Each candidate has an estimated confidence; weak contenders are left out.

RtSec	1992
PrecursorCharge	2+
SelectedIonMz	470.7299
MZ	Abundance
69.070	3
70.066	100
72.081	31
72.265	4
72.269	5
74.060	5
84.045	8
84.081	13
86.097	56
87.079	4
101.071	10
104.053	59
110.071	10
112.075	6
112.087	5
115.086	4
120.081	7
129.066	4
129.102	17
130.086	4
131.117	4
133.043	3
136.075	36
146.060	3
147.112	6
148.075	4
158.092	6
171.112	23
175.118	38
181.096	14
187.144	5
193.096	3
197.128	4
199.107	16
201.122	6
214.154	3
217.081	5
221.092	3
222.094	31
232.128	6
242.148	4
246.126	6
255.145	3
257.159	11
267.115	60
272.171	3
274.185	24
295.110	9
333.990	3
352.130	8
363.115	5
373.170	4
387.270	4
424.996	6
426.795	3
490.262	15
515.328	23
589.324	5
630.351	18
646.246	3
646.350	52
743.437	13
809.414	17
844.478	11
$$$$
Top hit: MYGVSEVR (99%)
Modified residues: none
Elemental formula: C40H65N11O13S
Monoisotopic mass: 939.4484 Da
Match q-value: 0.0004
Protein match: CTP synthase (pyrG, A0A0K2GFH0)
Species: Nitrospira moscoviensis
Observed mass: 939.445 Da
Residues whose order the peaks leave open: S5-E6
Fragment matches: 175.118 (y1); 274.185 (y2); 490.262 (y4); 589.324 (y5); 646.350 (y6); 809.414 (y7); 295.110 (b2); 352.130 (b3); 158.092 (y1-17); 257.159 (y2-17); 267.115 (a2); 193.096 (internal YG-28); 217.081 (internal SE); 221.092 (internal YG); 373.170 (internal GVSE); 72.081 (Imm-V); 84.045 (Imm-E-18); 104.053 (Imm-M); 112.087 (Imm-R-17); 136.075 (Imm-Y)

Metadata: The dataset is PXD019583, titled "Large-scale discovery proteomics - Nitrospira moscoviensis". Source organism: Nitrospira moscoviensis. The sample: run type: fraction series; strain: M-1; genome: NZ_CP011801.1; material: cells; medium: NOB mineral salts medium with nitrite; setting: membrane bioreactor, steady state; extract: soluble protein fraction, high pH reversed-phase fractionated; fraction: high pH fraction 3. The digesting enzyme was trypsin. Instrument of acquisition: Q Exactive.